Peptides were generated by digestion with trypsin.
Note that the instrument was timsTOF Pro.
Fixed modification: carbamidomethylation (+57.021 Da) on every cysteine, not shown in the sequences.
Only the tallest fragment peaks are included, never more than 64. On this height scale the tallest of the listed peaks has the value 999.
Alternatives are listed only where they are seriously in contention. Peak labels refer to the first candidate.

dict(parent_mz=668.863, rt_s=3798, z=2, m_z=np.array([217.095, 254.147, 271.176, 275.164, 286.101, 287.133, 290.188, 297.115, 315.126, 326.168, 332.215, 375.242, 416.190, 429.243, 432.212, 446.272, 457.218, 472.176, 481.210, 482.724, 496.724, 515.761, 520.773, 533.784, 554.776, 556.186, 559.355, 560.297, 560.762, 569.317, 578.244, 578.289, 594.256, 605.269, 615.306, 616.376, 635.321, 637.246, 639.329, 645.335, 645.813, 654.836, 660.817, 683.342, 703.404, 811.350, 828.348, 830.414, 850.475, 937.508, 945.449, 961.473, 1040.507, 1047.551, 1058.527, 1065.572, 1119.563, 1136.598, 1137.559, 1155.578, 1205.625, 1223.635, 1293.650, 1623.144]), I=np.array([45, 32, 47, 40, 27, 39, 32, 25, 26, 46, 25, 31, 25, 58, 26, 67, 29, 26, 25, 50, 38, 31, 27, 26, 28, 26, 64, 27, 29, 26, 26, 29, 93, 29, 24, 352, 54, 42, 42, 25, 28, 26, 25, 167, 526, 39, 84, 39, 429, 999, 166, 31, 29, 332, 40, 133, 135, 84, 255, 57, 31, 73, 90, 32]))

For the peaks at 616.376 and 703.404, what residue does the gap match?
For a gap of 87.028, the match is serine (S), with residue mass 87.032.

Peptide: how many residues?
Peptide length = 13 residues.

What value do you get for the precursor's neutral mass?
It is 1335.711 Da, since (m/z − 1.00728) × 2 gives that value.

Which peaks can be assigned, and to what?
{"y4": 446.272, "y5": 559.355, "y6": 616.376, "y7": 703.404, "y8": 850.475, "y9": 937.508, "y10": 1065.572, "y11": 1136.598, "y12": 1223.635, "y2-NH3": 271.176, "y4-NH3": 429.243, "y10-H2O": 1047.551, "y11-NH3²⁺": 560.297, "y12-H2O": 1205.625, "b3-H2O": 254.147, "internal-SAQ": 287.133}

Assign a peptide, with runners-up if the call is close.
ISAQSFSGLTGLR
Match confidence: confident
Alternative assignments: none found

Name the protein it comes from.
Insulin-like growth factor-binding protein complex acid labile subunit (igfals, A0A6P6NPM5, Carassius auratus), residues 412 to 424.

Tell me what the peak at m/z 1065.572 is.
That peak, m/z 1065.572, is y10: the last 10 residues (QSFSGLTGLR), charge 1+.

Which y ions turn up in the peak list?
y4, y5, y6, y7, y8, y9, y10, y11 and y12.

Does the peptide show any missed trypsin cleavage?
Zero.